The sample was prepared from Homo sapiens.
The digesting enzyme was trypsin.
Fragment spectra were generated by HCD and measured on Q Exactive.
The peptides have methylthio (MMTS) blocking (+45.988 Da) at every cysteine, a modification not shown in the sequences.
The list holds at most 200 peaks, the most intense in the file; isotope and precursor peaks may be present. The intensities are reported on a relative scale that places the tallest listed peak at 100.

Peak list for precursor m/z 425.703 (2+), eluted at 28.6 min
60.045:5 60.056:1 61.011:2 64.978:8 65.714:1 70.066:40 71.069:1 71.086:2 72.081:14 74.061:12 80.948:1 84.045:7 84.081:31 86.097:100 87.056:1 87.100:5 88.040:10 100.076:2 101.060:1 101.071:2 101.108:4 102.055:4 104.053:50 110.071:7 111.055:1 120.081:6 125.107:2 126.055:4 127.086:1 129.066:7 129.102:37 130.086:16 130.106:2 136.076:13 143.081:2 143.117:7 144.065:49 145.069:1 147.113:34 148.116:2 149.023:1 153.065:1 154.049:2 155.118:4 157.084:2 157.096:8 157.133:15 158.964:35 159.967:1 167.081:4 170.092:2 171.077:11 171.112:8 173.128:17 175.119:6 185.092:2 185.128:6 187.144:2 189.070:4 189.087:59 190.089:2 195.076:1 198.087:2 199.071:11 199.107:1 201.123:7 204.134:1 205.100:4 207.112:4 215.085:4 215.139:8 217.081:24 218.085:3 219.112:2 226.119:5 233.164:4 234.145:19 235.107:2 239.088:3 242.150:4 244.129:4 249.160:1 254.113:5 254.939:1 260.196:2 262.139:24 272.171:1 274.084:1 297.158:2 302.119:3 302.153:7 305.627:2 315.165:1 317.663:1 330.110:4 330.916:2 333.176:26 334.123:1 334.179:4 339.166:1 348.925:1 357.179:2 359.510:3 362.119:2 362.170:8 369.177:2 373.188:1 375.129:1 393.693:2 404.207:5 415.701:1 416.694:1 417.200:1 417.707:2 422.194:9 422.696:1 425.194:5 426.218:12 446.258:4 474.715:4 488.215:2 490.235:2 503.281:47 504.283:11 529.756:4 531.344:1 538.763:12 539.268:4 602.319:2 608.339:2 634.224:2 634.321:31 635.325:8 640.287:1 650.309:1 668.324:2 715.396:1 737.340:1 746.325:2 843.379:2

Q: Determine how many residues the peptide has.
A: A total of 8 residues.

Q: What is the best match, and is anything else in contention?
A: {"DTMGIADK": "99%"}

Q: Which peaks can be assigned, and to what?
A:
ion	m/z
L/I immonium	86.097
a2	189.087
M immonium	104.053
y5	503.281
y1-H2O	129.102
y1	147.113
y6	634.321
K-NH3 immonium	84.081
y3	333.176
b2	217.081
y2	262.139
y1-NH3	130.086
IA-CO internal	157.133
T immonium	74.061
y5 M+1	504.283
b2-H2O	199.071
a1	88.040
GI internal	171.112
y6 M+1	635.325
GI-CO internal	143.117
MGI internal	302.153
IA internal	185.128
L/I immonium M+1	87.100
y3 M+1	334.179
y4	446.258
MG internal	189.070
b3-H2O	330.110
K immonium	101.108
y2-H2O	244.129
GIA internal	242.150
b2 M+1	218.085
a2 M+1	190.089
GIAD internal	357.179
y1-H2O M+1	130.106
y1 M+1	148.116
y3-H2O	315.165
p-H2O++	416.694
y6++	317.663
MGIA internal	373.188

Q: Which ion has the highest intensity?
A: m/z 86.097: L/I immonium, the immonium ion of leucine or isoleucine.

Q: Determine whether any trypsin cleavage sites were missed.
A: None present.

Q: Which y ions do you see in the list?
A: y1, y2, y3, y4, y5 and y6.

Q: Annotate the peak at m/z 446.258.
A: The peak at m/z 446.258 is y4: the last 4 residues (IADK), charge 1+.